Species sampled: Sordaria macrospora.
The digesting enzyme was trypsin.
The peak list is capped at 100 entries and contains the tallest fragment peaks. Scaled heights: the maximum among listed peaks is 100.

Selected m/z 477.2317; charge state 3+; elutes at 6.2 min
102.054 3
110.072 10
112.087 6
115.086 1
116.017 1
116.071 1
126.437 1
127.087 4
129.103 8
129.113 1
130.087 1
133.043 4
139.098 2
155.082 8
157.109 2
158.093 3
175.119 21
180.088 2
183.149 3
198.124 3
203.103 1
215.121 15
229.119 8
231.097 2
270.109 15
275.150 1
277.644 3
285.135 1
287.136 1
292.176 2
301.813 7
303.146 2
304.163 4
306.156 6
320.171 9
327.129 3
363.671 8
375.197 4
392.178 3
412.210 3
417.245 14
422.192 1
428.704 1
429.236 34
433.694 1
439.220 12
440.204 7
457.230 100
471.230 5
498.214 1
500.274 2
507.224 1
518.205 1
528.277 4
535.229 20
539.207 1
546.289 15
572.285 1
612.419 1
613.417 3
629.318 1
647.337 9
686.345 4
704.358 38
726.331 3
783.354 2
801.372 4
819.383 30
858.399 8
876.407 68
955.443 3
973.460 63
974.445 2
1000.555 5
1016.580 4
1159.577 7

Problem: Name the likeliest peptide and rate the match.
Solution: RYHPGDGTEIER, very high, 99%

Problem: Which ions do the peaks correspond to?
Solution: 102.05 [imm E], 110.07 [imm H], 112.09 [imm R-NH3], 127.09 [PG-CO internal], 129.11 [a1], 155.08 [PG internal], 157.11 [y1-H2O], 158.09 [y1-NH3], 175.12 [y1], 203.10 [TE-CO internal], 229.12 [b3(2+)], 231.10 [TE internal], 270.11 [PGD internal], 277.64 [b4(2+)], 287.14 [y2-NH3], 292.18 [a2], 303.15 [b2-NH3], 304.16 [y2], 306.16 [b5(2+)], 320.17 [b2], 327.13 [PGDG internal], 363.67 [b6(2+)], 392.18 [b7(2+)], 417.25 [y3], 429.24 [a3], 433.69 [b8-H2O(2+)], 439.22 [b3-H2O], 440.20 [b3-NH3], 457.23 [b3], 471.23 [p-H2O(3+)], 507.22 [b9(2+)], 528.28 [y4-H2O], 546.29 [y4], 629.32 [y5-H2O], 647.34 [y5], 686.35 [y6-H2O], 704.36 [y6], 726.33 [b6], 783.35 [b7], 801.37 [y7-H2O], 819.38 [y7], 858.40 [y8-H2O], 876.41 [y8], 955.44 [y9-H2O], 973.46 [y9]

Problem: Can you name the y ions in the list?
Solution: y1, y2, y3, y4, y5, y6, y7, y8 and y9.

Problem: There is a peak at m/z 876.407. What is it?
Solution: You are looking at y8 at m/z 876.407, which corresponds to the last 8 residues (GDGTEIER), charge 1+.

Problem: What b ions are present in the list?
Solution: b2, b3, b4, b5, b6, b7 and b9.